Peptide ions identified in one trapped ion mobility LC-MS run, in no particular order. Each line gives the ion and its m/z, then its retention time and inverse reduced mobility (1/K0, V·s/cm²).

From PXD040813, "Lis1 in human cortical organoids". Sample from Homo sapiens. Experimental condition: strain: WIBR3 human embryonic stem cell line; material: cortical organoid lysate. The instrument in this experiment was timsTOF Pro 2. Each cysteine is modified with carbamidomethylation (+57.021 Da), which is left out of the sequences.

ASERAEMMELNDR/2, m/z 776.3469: 23.7 min, 1/K0 0.979
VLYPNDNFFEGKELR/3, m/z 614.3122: 53.4 min, 1/K0 0.875
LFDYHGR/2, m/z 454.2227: 17.8 min, 1/K0 0.776
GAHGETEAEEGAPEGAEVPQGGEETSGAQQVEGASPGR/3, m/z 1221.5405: 34.7 min, 1/K0 1.099
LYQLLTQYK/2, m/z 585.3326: 47.8 min, 1/K0 0.901
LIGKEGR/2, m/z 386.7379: 3.5 min, 1/K0 0.784
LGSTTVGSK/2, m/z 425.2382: 9.1 min, 1/K0 0.741
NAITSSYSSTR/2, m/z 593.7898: 14.8 min, 1/K0 0.868
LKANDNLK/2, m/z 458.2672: 8.1 min, 1/K0 0.789
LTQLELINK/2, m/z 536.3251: 41.4 min, 1/K0 0.837
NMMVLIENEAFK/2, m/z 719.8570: 66.7 min, 1/K0 0.950
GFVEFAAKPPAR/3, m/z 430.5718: 35.8 min, 1/K0 0.741
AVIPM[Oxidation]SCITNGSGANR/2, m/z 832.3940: 38.9 min, 1/K0 1.003
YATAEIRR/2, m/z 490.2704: 8.4 min, 1/K0 0.824
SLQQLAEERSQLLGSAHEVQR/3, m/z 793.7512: 47.4 min, 1/K0 1.027
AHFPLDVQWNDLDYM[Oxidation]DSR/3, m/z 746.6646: 66.3 min, 1/K0 0.861
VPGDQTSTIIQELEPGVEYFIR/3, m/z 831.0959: 94.0 min, 1/K0 1.013
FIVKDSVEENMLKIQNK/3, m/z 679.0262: 78.6 min, 1/K0 0.858
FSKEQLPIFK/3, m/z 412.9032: 43.3 min, 1/K0 0.739
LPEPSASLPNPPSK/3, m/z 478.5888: 56.7 min, 1/K0 0.742
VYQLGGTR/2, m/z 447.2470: 15.1 min, 1/K0 0.803
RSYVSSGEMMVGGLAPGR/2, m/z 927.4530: 46.6 min, 1/K0 1.072
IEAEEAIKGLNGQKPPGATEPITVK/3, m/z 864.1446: 47.6 min, 1/K0 1.008
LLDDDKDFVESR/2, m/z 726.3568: 36.1 min, 1/K0 0.992
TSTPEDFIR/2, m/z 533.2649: 35.5 min, 1/K0 0.814
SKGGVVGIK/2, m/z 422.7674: 6.2 min, 1/K0 0.773
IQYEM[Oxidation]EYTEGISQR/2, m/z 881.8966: 37.8 min, 1/K0 1.022
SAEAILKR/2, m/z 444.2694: 10.4 min, 1/K0 0.776
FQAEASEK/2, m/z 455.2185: 6.8 min, 1/K0 0.775
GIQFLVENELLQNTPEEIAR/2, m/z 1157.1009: 81.6 min, 1/K0 1.203
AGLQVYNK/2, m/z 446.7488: 15.8 min, 1/K0 0.756
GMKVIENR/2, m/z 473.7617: 8.1 min, 1/K0 0.787
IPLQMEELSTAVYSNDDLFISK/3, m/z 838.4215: 84.1 min, 1/K0 1.035
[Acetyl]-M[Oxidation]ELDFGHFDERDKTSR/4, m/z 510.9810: 41.5 min, 1/K0 0.751
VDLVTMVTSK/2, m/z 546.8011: 53.0 min, 1/K0 0.838
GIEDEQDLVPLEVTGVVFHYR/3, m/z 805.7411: 82.4 min, 1/K0 0.982
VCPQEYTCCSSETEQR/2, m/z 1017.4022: 22.7 min, 1/K0 1.075
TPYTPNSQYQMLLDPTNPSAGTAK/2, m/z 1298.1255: 58.2 min, 1/K0 1.255
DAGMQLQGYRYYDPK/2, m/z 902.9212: 42.2 min, 1/K0 1.084
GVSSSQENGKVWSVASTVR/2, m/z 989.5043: 35.9 min, 1/K0 1.148
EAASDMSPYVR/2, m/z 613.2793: 27.2 min, 1/K0 0.875
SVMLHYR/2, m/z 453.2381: 15.0 min, 1/K0 0.794
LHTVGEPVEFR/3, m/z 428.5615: 31.6 min, 1/K0 0.687
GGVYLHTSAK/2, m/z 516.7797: 8.8 min, 1/K0 0.818
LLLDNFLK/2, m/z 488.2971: 66.9 min, 1/K0 0.816
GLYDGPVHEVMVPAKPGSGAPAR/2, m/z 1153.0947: 43.8 min, 1/K0 1.185
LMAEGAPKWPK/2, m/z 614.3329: 31.0 min, 1/K0 0.923
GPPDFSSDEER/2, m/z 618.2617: 21.5 min, 1/K0 0.873
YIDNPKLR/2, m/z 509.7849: 14.0 min, 1/K0 0.857
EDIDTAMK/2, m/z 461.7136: 17.4 min, 1/K0 0.780
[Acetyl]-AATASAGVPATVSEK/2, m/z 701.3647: 37.5 min, 1/K0 1.025
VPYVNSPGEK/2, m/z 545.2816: 20.9 min, 1/K0 0.852
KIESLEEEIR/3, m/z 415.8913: 30.2 min, 1/K0 0.708